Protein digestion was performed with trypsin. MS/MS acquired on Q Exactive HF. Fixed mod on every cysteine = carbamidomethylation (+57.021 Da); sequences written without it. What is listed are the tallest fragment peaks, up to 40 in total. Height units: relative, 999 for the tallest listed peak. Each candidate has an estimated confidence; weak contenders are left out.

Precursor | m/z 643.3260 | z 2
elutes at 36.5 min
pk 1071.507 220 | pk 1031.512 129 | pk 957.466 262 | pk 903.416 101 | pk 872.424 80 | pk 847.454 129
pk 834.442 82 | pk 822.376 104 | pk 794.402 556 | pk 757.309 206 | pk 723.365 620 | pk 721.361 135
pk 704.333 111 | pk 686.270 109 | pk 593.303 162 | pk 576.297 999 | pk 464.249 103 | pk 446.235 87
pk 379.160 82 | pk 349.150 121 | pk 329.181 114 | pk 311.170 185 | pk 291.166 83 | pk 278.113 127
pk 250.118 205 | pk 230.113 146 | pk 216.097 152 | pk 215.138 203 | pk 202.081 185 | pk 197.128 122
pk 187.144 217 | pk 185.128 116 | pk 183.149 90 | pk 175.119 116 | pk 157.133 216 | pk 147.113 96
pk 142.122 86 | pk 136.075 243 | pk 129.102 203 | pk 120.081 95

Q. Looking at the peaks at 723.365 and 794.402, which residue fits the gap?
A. The difference is 71.037, which corresponds to alanine (A), residue mass 71.037.

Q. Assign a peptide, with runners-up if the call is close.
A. LTNYAFPTSSGK
Certainty: 99%

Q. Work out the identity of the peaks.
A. immonium F (120.081), y1-H2O (129.102), immonium Y (136.075), y1 (147.113), a2 (187.144), b2-H2O (197.128), b2 (215.138), internal TN (216.097), internal NY-CO (250.118), internal NY (278.113), y3 (291.166), b3-H2O (311.170), b3 (329.181), internal NYA (349.150), internal TNY (379.160), y6 (576.297), y7 (723.365), y8 (794.402), y9 (957.466), y10 (1071.507)

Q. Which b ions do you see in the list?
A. b2 and b3.

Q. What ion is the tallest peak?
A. That peak, m/z 576.297, is y6: the last 6 residues (PTSSGK), charge 1+.